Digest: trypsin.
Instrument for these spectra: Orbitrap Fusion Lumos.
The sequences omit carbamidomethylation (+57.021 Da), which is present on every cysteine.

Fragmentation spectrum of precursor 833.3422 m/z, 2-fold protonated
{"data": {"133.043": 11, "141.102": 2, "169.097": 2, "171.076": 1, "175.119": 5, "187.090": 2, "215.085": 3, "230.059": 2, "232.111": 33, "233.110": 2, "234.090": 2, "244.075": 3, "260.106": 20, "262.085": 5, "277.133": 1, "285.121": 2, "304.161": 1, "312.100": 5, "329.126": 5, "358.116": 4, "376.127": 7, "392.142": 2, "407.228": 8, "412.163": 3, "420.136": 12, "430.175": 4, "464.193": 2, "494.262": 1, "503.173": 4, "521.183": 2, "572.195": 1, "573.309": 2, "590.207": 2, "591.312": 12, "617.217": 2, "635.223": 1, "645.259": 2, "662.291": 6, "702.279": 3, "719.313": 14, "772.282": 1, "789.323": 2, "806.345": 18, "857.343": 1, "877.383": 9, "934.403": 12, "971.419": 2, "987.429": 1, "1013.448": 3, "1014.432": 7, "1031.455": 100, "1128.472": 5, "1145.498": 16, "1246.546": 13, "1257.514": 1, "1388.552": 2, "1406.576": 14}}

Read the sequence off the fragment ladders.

The 2+ precursor ion, m/z 833.3422, has neutral mass 1664.670 Da.

y series, C-terminal residue first, counted from water plus a proton (19.018):
y1 175.119: +156.101 = R
y2 304.161: +129.042 = E
y3 464.193: +160.032 = C(+57.02)
y5 662.291: +198.098 = a gap that fits P + T (order open)
y6 719.313: +57.022 = G
y7 806.345: +87.032 = S
y8 877.383: +71.038 = A
y9 934.403: +57.020 = G
y10 1031.455: +97.052 = P
y11 1145.498: +114.043 = N
y12 1246.546: +101.048 = T
y13 1406.576: +160.030 = C(+57.02)
Step from the final y ion to the whole peptide (MH+): 259.10 = a gap that fits C(+57.02) + V, or M + Q (order open)

b series, read from the N-terminus, beginning at a proton (1.007):
b2 260.106: +259.099 = a gap that fits C(+57.02) + V, or M + Q (order open)
b3 420.136: +160.030 = C(+57.02)
b4 521.183: +101.047 = T
b5 635.223: +114.040 = N

Reading, N- to C-terminus: (259.099 Da)CTNPGASG(198.098 Da)CER (unresolved stretches are given as masses).

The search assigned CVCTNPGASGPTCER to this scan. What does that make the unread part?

259.099: C[+57.0215]V, 259.099 by calculation
198.098: PT, 198.100 by calculation
The whole peptide comes to 1664.671 Da, against 1664.670 measured.

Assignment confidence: almost certain, 99%
Annotated peaks:
| m/z | ion |
|---|---|
| 175.119 | y1 |
| 304.161 | y2 |
| 464.193 | y3 |
| 662.291 | y5 |
| 719.313 | y6 |
| 806.345 | y7 |
| 877.383 | y8 |
| 934.403 | y9 |
| 1031.455 | y10 |
| 1145.498 | y11 |
| 1246.546 | y12 |
| 1406.576 | y13 |
| 260.106 | b2 |
| 420.136 | b3 |
| 521.183 | b4 |
| 635.223 | b5 |
| 645.259 | y5-NH3 |
| 789.323 | y7-NH3 |
| 1013.448 | y10-H2O |
| 1014.432 | y10-NH3 |
| 1128.472 | y11-NH3 |
| 503.173 | b4-H2O |
| 617.217 | b5-H2O |
| 133.043 | a1 |
| 232.111 | a2 |
| 392.142 | a3 |
| 234.090 | internal CT-CO |
| 244.075 | internal CT-H2O |
| 262.085 | internal CT |
| 358.116 | internal CTN-H2O |
| 376.127 | internal CTN |